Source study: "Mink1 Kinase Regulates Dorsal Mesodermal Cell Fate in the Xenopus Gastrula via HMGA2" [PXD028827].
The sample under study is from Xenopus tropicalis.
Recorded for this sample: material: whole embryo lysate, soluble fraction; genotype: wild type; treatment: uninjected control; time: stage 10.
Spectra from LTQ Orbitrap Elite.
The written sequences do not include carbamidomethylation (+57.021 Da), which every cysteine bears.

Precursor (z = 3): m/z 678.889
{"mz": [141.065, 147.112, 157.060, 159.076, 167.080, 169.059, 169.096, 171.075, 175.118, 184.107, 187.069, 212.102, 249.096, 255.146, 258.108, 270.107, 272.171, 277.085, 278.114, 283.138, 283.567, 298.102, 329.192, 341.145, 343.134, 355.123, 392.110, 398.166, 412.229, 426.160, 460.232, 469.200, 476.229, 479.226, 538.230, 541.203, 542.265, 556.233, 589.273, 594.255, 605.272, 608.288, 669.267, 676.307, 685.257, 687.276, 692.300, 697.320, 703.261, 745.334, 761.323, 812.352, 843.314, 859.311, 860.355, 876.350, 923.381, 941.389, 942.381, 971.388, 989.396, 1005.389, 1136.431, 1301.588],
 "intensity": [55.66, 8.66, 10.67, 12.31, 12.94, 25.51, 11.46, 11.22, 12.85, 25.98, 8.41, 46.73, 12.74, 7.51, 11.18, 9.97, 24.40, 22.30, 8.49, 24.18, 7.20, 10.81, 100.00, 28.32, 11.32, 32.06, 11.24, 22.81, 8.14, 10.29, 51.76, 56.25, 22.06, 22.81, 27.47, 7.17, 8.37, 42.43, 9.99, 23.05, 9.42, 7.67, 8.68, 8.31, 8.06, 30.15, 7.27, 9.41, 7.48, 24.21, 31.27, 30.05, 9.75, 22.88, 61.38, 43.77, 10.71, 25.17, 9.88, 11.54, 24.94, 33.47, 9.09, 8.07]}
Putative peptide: AS[Phospho]AEGASM[Oxidation]MEDS[Phospho]SEM[Oxidation]GPR
Probability correct: 0.35
Not ruled out: AS[Phospho]AEGASM[Oxidation]M[Oxidation]EDS[Phospho]SEMGPR - 0.30; AS[Phospho]AEGASMM[Oxidation]EDS[Phospho]SEM[Oxidation]GPR - 0.25
Precursor neutral mass: 2033.645 Da
Identified fragments for the first candidate:
m/z 141.07: b2-98
m/z 159.08: int AS
m/z 169.06: int EG-18
m/z 175.12: y1
m/z 187.07: int EG
m/z 212.10: b3-98
m/z 255.15: y2-17
m/z 258.11: int AEG
m/z 272.17: y2
m/z 277.09: int EM[Oxidation]
m/z 329.19: y3
m/z 341.15: b4-98
m/z 398.17: b5-98
m/z 412.23: y4-64
m/z 469.20: b6-98
m/z 476.23: y4
m/z 556.23: b7-98
m/z 605.27: y5
m/z 692.30: y6
m/z 703.26: b8-98
m/z 761.32: y7-98
m/z 859.31: y7
m/z 876.35: y8-98
m/z 1005.39: y9-98
m/z 1136.43: y10-98